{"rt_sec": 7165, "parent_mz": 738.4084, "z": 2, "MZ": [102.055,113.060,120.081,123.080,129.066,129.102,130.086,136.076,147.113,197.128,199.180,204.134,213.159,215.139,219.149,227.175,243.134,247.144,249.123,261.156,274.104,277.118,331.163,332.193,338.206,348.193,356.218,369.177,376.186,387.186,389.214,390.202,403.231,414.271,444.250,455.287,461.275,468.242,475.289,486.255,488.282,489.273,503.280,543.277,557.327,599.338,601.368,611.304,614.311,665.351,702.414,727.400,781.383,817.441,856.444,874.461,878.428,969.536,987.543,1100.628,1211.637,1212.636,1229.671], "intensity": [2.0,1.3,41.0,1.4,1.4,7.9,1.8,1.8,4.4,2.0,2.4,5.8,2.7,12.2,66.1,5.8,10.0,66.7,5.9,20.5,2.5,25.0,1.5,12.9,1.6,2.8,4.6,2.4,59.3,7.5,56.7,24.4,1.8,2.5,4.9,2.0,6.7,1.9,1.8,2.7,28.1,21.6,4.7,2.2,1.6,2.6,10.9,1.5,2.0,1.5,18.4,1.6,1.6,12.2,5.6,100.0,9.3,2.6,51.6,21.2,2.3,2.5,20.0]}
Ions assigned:
147.113 → y1+
204.134 → y2+
261.156 → y3+
332.193 → y4+
389.214 → y5+
488.282 → y6+
601.368 → y7+
702.414 → y8+
817.441 → y9+
874.461 → y10+
987.543 → y11+
1100.628 → y12+
1229.671 → y13+
247.144 → b2+
376.186 → b3+
489.273 → b4+
129.102 → y1-H2O+
130.086 → y1-NH3+
856.444 → y10-H2O+
969.536 → y11-H2O+
1212.636 → y13-NH3+
219.149 → a2+
348.193 → a3+
461.275 → a4+
129.066 → internal GA
197.128 → internal TL-H2O
199.180 → internal LL-CO
213.159 → internal LV
215.139 → internal TL
227.175 → internal LL
243.134 → internal EL
249.123 → internal FE-CO
274.104 → internal GDT
277.118 → internal FE
338.206 → internal ELL-H2O
356.218 → internal ELL
387.186 → internal LGDT
390.202 → internal FEL
102.055 → imm E
120.081 → imm F
Candidate: VFELLGDTLVGAGGK (very high, 99%)
Modifications: none
Formula: C67H110N16O21
Monoisotopic mass: 1474.8031 Da
Intensity explained: 93%
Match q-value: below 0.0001
Protein match: Thioredoxin domain-containing protein (CHLRE_02g094100v5, A8I9L1)
Residues: 39-53
Organism: Chlamydomonas reinhardtii
Residues whose order the peaks leave open: V1-F2

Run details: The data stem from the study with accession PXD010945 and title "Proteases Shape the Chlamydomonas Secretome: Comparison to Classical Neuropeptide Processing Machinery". The sample originates from Chlamydomonas reinhardtii. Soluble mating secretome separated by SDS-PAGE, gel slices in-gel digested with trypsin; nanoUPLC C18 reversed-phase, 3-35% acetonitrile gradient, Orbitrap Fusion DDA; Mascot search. Conditions of this sample: material: soluble secretome of mating gametes; extract: SDS-PAGE gel slice, tryptic digest. Enzymatic digestion was performed using trypsin. The data come from Orbitrap Fusion.